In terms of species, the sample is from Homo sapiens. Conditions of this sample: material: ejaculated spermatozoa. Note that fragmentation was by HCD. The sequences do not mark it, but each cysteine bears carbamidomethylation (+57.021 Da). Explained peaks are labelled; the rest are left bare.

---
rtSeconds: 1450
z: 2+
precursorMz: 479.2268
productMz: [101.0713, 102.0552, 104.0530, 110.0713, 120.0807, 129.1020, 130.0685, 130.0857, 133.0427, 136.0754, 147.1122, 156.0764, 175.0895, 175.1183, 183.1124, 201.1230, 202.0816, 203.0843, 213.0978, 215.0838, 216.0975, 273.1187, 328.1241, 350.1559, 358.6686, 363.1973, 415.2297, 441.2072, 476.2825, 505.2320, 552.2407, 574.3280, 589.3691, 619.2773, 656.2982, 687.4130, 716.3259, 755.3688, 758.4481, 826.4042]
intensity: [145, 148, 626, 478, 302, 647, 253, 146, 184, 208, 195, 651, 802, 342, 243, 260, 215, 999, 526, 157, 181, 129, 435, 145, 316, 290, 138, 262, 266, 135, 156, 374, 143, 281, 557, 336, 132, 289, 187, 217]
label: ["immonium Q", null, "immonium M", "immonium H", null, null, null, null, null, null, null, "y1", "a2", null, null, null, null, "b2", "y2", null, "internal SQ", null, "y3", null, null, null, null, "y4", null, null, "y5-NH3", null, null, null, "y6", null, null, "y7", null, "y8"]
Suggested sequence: MAVSQIDGH [0.99]
Formula: C39H64N12O14S | Error: +0.5 ppm | Cleavages seen: 7 of 8 | Taxon: Homo sapiens | Precursor neutral mass: 956.439 Da | Order taken from the database: S4-Q5